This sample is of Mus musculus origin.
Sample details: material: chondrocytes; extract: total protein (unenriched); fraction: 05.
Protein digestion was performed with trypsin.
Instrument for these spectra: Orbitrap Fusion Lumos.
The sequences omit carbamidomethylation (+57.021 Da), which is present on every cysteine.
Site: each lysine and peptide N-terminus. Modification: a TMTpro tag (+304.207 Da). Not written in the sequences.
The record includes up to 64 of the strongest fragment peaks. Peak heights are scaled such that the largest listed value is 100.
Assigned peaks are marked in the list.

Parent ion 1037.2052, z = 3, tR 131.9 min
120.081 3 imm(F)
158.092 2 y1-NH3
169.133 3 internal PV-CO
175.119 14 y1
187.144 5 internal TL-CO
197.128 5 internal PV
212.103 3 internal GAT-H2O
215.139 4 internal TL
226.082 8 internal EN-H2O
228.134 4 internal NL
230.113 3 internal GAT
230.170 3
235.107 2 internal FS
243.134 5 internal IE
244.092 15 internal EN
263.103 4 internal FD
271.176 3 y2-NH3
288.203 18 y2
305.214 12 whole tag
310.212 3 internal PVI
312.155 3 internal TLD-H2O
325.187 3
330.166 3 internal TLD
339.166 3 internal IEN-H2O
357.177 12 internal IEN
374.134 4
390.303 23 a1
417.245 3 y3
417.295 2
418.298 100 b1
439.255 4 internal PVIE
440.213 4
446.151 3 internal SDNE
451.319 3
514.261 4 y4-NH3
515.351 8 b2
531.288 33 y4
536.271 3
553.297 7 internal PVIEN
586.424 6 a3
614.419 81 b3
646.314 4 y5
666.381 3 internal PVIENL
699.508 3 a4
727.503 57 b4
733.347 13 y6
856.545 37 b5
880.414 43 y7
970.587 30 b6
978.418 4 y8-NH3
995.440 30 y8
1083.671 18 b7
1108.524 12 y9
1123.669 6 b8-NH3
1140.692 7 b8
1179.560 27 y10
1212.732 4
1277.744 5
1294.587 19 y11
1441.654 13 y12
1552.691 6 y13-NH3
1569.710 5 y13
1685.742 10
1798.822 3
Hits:
1. IPVIENLGATLDQFDAIDFSDNEIR (confident, 99%)
Modified residues: only the fixed ones; Monoisotopic mass: 3108.5940 Da; Mass error: -0.1 ppm; Intensity explained: 95%; Bond coverage: 21 of 24